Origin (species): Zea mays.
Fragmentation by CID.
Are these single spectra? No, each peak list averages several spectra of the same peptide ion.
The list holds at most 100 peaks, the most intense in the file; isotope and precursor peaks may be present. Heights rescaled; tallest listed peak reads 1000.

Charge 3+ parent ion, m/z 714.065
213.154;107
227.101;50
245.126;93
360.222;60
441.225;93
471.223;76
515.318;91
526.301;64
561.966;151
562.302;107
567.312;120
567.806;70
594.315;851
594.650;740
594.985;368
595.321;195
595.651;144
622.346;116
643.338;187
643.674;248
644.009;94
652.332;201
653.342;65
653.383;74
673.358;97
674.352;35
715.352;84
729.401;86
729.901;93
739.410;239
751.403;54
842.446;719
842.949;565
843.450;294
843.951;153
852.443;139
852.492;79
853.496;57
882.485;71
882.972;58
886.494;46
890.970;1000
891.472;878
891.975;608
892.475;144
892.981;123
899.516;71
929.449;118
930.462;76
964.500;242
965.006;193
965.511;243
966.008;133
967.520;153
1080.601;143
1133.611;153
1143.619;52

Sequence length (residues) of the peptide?
It contains 18 residues.

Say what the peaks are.
y15^2+ at 890.970; y15^2+ 13C at 891.472; y15^3+ at 594.315; y15^3+ 13C at 594.650; y14^2+ at 842.446; y15^2+ 13C2 at 891.975; y14^2+ 13C at 842.949; y15^3+ 13C2 at 594.985; y14^2+ 13C2 at 843.450; y16^3+ 13C at 643.674; y16^2+ 13C2 at 965.511; y16^2+ at 964.500; y6 at 739.410; y15^3+ 13C3 at 595.321; y16^2+ 13C at 965.006; y16^3+ at 643.338; y8 at 967.520; y14^2+ 13C3 at 843.951; y15^2+ 13C3 at 892.475; y9 at 1080.601; y16^2+ 13C3 at 966.008; b2 at 213.154; y16^3+ 13C2 at 644.009; y12^2+ 13C at 729.901; internal-FP at 245.126; internal-PELT at 441.225; y4 at 515.318; y12^2+ at 729.401; y7 at 852.492; internal-FPPE at 471.223; b3 at 360.222; y7 13C at 853.496; internal-PE at 227.101

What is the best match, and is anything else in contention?
#1 LVFPPELTYLDLSHNLIR, probability 99%